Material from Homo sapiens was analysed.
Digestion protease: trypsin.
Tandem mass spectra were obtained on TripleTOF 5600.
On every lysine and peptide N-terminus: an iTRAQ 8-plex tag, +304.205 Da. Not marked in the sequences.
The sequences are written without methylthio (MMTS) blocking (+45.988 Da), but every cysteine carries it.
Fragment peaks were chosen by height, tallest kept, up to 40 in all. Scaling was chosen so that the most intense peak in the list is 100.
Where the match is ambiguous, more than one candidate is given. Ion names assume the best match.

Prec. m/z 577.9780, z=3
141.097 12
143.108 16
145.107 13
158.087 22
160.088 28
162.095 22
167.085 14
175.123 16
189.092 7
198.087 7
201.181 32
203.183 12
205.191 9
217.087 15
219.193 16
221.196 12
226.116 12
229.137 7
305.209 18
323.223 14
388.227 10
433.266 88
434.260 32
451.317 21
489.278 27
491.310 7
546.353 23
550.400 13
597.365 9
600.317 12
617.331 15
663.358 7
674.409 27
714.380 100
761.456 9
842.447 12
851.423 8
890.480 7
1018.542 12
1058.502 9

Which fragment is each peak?
714.380: y7, 433.266: b1, 674.409: b3, 489.278: y5, 546.353: b2, 305.209: intact tag, 617.331: y6, 842.447: y8, 600.317: y6-NH3, 226.116: QP internal, 1018.542: b6, 388.227: y4, 761.456: b4, 1058.502: y10, 890.480: b5

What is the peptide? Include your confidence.
QLQSEQPQTAAAR (very likely, 90%)

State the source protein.
V-type proton ATPase subunit H (ATP6V1H, Q9UI12), residues 470 to 482.

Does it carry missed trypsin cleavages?
Zero missed sites.

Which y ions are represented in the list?
y4, y5, y6, y7, y8 and y10.